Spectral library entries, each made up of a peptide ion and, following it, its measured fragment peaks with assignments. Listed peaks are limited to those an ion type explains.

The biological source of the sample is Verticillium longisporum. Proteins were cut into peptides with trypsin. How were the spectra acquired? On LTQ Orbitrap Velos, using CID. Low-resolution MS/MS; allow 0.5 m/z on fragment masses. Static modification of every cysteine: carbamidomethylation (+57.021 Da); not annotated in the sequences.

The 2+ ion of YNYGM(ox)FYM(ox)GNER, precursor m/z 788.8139
[418.41,15] <y3>
[475.39,55] <y4>
[481.24,11] <b4-17>
[540.46,11] <y8^2>
[622.24,35] <y5>
[645.19,10] <b5>
[650.44,100] <y10^2>
[780.17,41] <prec-18^2>
[932.45,53] <y7>
[1079.46,30] <y8>
[1102.45,12] <b8>
[1136.39,85] <y9>
[1137.49,32] <y9+i>
[1299.55,32] <y10>
[1300.36,13] <y10+i>
Reliability: 99%

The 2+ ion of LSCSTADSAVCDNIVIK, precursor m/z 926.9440
[359.37,9] <y3>
[531.38,13] <b5-18>
[586.28,14] <y5>
[602.22,8] <b6-18>
[694.51,9] <y13-18^2>
[735.35,25] <b7>
[822.33,11] <b8>
[827.01,27] <y15^2>
[861.45,100] <y7>
[875.34,19] <b9-18>
[893.41,25] <b9>
[960.60,70] <y8>
[992.40,28] <b10>
[1031.50,58] <y9>
[1118.59,54] <y10>
[1233.63,62] <y11>
[1267.57,12] <b12>
[1304.73,27] <y12>
[1492.78,12] <y14>
[1494.62,24] <b14>
[1593.52,29] <b15>
[1706.89,17] <b16>
Reliability: 99%

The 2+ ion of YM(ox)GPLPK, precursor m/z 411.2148
[244.33,31] <y2>
[311.08,29] <b2>
[402.17,25] <prec-18^2>
[454.26,3] <y4>
[511.38,100] <y5>
[512.41,13] <y5+i>
[578.26,33] <b5>
[579.36,4] <b5+i>
[658.34,14] <y6>
[675.37,4] <b6>
Reliability: 99%